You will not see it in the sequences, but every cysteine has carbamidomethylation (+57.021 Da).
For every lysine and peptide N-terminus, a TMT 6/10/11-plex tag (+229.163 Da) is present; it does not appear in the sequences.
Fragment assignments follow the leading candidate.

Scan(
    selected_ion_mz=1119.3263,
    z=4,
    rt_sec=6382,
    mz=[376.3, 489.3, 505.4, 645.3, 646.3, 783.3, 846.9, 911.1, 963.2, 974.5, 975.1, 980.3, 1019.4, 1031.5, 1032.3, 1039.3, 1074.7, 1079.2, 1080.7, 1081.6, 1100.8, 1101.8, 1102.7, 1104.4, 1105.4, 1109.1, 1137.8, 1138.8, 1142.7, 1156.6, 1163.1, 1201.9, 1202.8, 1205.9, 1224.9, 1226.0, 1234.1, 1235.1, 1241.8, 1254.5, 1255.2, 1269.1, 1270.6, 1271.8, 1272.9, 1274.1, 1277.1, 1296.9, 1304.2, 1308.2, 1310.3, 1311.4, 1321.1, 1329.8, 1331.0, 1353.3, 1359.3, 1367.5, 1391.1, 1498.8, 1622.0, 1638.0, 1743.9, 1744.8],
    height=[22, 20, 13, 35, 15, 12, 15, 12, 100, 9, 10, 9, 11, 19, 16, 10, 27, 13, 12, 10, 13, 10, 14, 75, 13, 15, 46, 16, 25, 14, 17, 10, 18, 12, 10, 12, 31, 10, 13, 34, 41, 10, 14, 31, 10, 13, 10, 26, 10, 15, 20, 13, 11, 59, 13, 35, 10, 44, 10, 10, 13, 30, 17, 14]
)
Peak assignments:
- 376.3: y1
- 489.3: y2
- 645.3: y4
- 846.9: b12^2+
- 911.1: b13^2+
- 975.1: b14^2+
- 1031.5: b15^2+
- 1137.8: b17^2+
- 1329.8: b20^2+
- 1039.3: b16-H3PO4^2+
- 1321.1: b20-H2O^2+
- 1201.9: b18^2+ or y10
- 646.3: y4 isotope
Leading candidate: ANS(+79.97)HFIEEQQAQQQLIVEQQDEQLELVSGSIGVLK 0.85
PTMs: phosphorylation on S3 | Formula: C186[13C]8H316N49[15N]2O67P | Matched intensity: 22% | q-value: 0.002 | Source protein: Syntaxin-6 (STX6, O43752) | Location: 150-184 | Species: Homo sapiens | Precursor neutral mass: 4473.276 Da

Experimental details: Sample origin: Homo sapiens. Digestion was done with trypsin. Run on Orbitrap Fusion Lumos, fragmented with CID. MS2 resolution: low (0.5 m/z tolerance).